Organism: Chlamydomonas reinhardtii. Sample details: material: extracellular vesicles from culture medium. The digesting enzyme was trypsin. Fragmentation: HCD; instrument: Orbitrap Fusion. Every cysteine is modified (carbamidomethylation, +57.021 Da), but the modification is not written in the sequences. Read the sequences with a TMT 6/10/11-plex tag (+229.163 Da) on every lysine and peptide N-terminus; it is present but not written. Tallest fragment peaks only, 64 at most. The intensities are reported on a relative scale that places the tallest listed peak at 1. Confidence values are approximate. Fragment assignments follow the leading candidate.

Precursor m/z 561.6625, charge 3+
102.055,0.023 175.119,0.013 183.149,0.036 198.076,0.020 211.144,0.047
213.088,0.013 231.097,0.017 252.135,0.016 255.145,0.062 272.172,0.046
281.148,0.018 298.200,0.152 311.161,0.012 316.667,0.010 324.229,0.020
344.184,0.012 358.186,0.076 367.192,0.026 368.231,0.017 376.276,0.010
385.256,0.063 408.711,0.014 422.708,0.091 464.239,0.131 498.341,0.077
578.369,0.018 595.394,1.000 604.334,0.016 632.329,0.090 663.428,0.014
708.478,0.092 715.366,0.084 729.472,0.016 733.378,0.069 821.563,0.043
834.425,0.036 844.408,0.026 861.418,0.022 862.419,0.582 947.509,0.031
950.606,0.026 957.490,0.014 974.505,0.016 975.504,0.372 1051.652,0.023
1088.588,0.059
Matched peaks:
* 595.394 = y5
* 862.419 = b6
* 975.504 = b7
* 298.200 = y5^2+
* 464.239 = b2
* 708.478 = y6
* 632.329 = b4
* 715.366 = b5-18
* 498.341 = y4
* 733.378 = b5
* 385.256 = y3
* 255.145 = y2-17
* 1088.588 = b8
* 211.144 = int IP
* 272.172 = y2
* 821.563 = y7
* 183.149 = int IP-28
* 834.425 = a6
* 947.509 = a7
* 950.606 = y8
* 844.408 = b6-18
* 1051.652 = y9
* 102.055 = immonium E
* 324.229 = int LIP
* 578.369 = y5-17
* 231.097 = int TE
* 368.231 = y3-17
* 604.334 = a4
* 957.490 = b7-18
* 175.119 = y1
* 213.088 = int TE-18
* 344.184 = int TEL
Ranking:
- AM[Dioxidation]PATELIPLLPR	0.90
PTMs: dioxidation on M2 | Molecular formula: C73[13C]4H132N17[15N]O21S | Monoisotopic mass: 1681.9640 Da | Precursor error: +1.0 ppm | Explained intensity: 90% | Bonds covered: 10 of 12 | Order not shown by the fragments: A1-M2, P3-A4